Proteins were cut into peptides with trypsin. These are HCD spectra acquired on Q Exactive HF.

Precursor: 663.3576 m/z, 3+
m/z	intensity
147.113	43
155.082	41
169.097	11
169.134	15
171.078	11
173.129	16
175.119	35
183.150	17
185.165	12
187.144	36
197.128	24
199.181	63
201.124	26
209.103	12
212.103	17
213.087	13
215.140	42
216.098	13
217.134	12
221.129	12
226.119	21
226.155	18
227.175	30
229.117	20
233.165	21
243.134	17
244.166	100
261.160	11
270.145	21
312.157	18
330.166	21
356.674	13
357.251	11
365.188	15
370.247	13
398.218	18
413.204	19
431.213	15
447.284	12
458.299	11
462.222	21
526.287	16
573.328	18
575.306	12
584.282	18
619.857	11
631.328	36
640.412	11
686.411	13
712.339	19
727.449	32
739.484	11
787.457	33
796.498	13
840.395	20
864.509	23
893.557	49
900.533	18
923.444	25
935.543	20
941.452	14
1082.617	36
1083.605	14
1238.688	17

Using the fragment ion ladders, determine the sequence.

Neutral precursor mass: 1987.051 Da, from m/z 663.3576 at charge 3+.

Series: y; read from: C-terminus; start: water plus a proton (19.018):
y1 147.113: +128.095 = K
y2 244.166: +97.053 = P
y3 357.251: +113.085 = L/I
y4 458.299: +101.048 = T
y5 573.328: +115.029 = D
y6 686.411: +113.083 = L/I
y7 787.457: +101.046 = T
y8 900.533: +113.076 = L/I
Remaining mass between the last y ion and MH+: 1087.53 = residues left unassigned

For the b series, read from the N-terminus and start from a proton (1.007):
b2 261.160: +260.153 = a gap that could be F + L/I
b3 398.218: +137.058 = H
b 584.282: +186.064 = a gap that could be W, or A + D, or E + G
b 712.339: +128.057 = Q
b 840.395: +128.056 = Q
b 941.452: +101.057 = T

Given the precursor mass, the b ion at 941.452 and the y ion at 900.533 break bonds that are 147.08 apart: F

These singly charged ions give only part of the sequence: [260.153]H[186.064]QQTFLTLDTLPK. Each L may be isoleucine.

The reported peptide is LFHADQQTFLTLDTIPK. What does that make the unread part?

260.153 = LF (calculated 260.152)
186.064 = AD (calculated 186.064)
Whole peptide: calculated 1987.041 Da, measured 1987.051.

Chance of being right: 99%
Identified fragments: 147.113 (y1 +K), 244.166 (y2 +P), 357.251 (y3 +I), 458.299 (y4 +T), 573.328 (y5 +D), 686.411 (y6 +L), 787.457 (y7 +T), 900.533 (y8 +L), 261.160 (b2 +LF), 398.218 (b3 +H), 584.282 (b5 +AD), 712.339 (b6 +Q), 356.674 (b6++), 840.395 (b7 +Q), 941.452 (b8 +T), 226.155 (y2-H2O), 923.444 (b8-H2O), 462.222 (b8-H2O++), 233.165 (a2), 312.157 (int(TLD-H2O)), 330.166 (int(TLD)), 431.213 (int(TLDT))